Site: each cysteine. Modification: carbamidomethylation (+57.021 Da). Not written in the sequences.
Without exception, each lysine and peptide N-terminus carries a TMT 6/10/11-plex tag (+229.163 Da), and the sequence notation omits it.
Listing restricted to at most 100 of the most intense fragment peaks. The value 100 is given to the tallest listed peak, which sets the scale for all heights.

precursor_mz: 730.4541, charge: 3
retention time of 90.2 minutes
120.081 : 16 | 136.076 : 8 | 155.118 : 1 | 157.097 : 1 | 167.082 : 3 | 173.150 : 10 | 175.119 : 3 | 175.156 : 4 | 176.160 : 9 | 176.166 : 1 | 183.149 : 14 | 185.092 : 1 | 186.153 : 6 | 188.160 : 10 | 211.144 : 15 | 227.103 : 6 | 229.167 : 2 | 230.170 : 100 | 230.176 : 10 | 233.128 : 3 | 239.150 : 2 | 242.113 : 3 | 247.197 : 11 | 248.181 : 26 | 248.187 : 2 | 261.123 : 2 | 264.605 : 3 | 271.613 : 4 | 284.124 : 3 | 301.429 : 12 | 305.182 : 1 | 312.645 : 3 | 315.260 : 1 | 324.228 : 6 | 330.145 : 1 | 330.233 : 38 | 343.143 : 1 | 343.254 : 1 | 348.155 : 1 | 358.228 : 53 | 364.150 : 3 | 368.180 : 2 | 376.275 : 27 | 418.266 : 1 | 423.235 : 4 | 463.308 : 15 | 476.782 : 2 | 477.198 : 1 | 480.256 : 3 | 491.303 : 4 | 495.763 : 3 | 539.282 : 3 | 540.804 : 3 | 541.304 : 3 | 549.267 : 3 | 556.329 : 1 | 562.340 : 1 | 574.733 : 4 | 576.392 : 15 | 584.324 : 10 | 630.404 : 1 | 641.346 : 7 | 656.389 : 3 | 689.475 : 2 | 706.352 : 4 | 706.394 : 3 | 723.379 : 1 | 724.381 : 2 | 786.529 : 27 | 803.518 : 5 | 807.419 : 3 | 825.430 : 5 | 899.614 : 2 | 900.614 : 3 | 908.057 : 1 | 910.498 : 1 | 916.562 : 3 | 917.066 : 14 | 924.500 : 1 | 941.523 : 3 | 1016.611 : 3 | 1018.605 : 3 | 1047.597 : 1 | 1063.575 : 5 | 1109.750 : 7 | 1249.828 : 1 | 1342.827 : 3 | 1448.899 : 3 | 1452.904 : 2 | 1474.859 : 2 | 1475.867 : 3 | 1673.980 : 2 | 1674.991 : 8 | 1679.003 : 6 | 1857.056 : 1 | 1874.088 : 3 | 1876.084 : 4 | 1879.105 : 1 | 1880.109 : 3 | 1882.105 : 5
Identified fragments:
y1: 376.275
y2: 463.308
y3: 576.392
y4: 689.475
y5: 786.529
y6: 899.614
y8: 1109.750
y13(2+): 803.518
y15(2+): 916.562
b1: 358.228
b3: 584.324
b4: 641.346
b6: 825.430
b7: 924.500
b8(2+): 540.804
y15-NH3(2+): 908.057
b6-H2O: 807.419
b8-NH3: 1063.575
a1: 330.233
a3: 556.329
int(GPS): 242.113
int(PEG): 284.124
int(PLL): 324.228
tag ion: 230.170
b8(2+) 13C: 541.304
Ranking:
1. QPEGPSVRPLLPILSK (confidence 0.99)
PTMs: only the fixed ones
Theoretical neutral mass: 2188.3349 Da
Matched intensity: 52%
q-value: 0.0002
Neutral mass: 2188.340 Da

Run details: Taxonomy: Mus musculus. The sample: run type: fraction series; material: hippocampus; time: 12 months of age; extract: RIPA-insoluble fraction (8 M urea, 2% SDS); tmt mix: wild type and N40K transgenic; fraction: 30. For digestion, trypsin was used. The instrument was Q Exactive HF, and the fragmentation method was HCD.